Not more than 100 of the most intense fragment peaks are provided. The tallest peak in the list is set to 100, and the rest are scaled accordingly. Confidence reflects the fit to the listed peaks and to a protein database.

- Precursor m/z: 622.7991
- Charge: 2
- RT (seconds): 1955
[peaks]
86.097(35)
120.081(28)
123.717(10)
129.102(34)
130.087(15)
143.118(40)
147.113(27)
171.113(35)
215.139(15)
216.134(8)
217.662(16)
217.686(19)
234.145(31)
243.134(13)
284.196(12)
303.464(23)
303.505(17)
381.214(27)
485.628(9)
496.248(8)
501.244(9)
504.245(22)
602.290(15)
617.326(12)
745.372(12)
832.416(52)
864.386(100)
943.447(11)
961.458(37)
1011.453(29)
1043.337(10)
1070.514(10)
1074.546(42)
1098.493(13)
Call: RGTGETFDFSK
Assignment confidence: 99%
Also possible: none
PTMs: none
Molecular formula: C54H81N15O19
Mass error: +0.3 ppm
Explained intensity: 42%
Bonds covered: 5 of 10
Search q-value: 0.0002
Protein match: Rab GDP dissociation inhibitor (Gdi, Q24349)
Order not fixed by the main ion series: R1-E5, F7-D8
Peak annotations: 120.081 (immonium F) | 129.102 (y1-H2O) | 130.087 (y1-NH3) | 147.113 (y1) | 216.134 (y2-H2O) | 234.145 (y2) | 381.214 (y3) | 501.244 (b5) | 602.290 (b6) | 864.386 (b8) | 1011.453 (b9) | 1098.493 (b10)
Probably co-isolated: AVLESQLNENK/2 at m/z 622.83, with 171.113 (b2) | 284.196 (b3) | 504.245 (y4) | 617.326 (y5) | 832.416 (y7) | 961.458 (y8) | 1074.546 (y9)

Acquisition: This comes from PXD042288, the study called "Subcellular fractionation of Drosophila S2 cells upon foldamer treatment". The sample comes from Drosophila melanogaster. The sample: material: cultured cells; medium: Schneider's Drosophila medium; time: 48 h. Protein cleavage by trypsin. Spectra were recorded on Q Exactive HF using HCD fragmentation.